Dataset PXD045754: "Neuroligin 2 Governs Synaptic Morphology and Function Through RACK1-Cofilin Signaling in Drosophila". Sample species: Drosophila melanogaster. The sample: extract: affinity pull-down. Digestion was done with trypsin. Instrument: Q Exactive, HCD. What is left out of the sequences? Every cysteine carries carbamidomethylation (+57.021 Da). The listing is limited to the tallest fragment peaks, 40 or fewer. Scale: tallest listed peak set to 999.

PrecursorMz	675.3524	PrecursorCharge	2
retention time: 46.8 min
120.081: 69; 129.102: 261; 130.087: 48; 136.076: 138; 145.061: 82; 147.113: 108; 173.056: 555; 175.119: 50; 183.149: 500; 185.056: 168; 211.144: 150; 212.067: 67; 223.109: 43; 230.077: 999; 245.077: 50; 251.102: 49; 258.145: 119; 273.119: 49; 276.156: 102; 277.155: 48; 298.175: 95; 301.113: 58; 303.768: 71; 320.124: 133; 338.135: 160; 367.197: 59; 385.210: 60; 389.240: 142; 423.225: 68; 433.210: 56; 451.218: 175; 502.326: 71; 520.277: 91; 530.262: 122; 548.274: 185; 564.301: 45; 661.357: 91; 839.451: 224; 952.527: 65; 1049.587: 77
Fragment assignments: 147.113 = y1 +K, 276.156 = y2 +E, 389.240 = y3 +I, 502.326 = y4 +I, 839.451 = y7 +SSY, 952.527 = y8 +I, 1049.587 = y9 +P, 173.056 = b2 +DG, 230.077 = b3 +G, 301.113 = b4 +A, 129.102 = y1-H2O, 130.087 = y1-NH3, 258.145 = y2-H2O, 212.067 = b3-H2O, 145.061 = a2, 273.119 = a4, 183.149 = internal PI-CO, 211.144 = internal PI, 223.109 = internal SY-CO, 251.102 = internal SY, 277.155 = internal YI, 298.175 = internal PIS, 320.124 = internal SSY-H2O, 338.135 = internal SSY, 385.210 = internal PISS, 451.218 = internal ISSY, 548.274 = internal PISSY, 661.357 = internal PISSYI, 136.076 = imm(Y)
Plausible peptides:
* DGGAPISSYIIEK: 0.99
PTMs: none
Chemical formula: C60H96N14O21
Error: +2.1 ppm
Intensity explained: 85%
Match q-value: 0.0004
Measured neutral mass: 1348.690 Da
Order not shown by the fragments: D1-G2, S7-Y9